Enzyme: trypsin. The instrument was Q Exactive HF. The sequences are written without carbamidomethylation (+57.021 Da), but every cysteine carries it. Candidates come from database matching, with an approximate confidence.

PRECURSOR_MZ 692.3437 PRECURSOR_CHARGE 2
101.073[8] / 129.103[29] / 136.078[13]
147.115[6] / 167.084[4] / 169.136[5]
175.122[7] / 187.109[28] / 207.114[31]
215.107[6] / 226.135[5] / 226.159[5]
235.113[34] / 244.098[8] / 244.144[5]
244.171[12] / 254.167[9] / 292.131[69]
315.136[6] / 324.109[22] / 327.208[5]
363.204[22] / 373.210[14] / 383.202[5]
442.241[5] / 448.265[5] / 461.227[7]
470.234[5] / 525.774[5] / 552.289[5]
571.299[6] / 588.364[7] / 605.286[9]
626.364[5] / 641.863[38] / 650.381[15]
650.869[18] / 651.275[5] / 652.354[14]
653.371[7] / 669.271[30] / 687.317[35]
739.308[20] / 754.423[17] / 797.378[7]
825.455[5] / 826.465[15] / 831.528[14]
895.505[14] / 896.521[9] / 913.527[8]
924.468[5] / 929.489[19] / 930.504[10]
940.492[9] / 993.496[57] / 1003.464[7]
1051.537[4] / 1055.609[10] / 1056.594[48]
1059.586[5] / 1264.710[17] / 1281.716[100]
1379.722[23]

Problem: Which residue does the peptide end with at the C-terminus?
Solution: K = lysine.

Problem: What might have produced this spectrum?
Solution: AYGVPVKPM(+15.99)T(+79.97)PK [almost certain, 99%]

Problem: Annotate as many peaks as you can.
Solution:
129.103,y1-H2O
136.078,Y immonium
147.115,y1
207.114,a2
226.159,y2-H2O
235.113,b2
244.171,y2
292.131,b3
327.208,y3-H3PO4
448.265,y8-H3PO4^2+
470.234,b5-H2O
571.299,y5-H3PO4
651.275,y5-H2O
669.271,y5
797.378,y6
895.505,y8-H3PO4
993.496,y8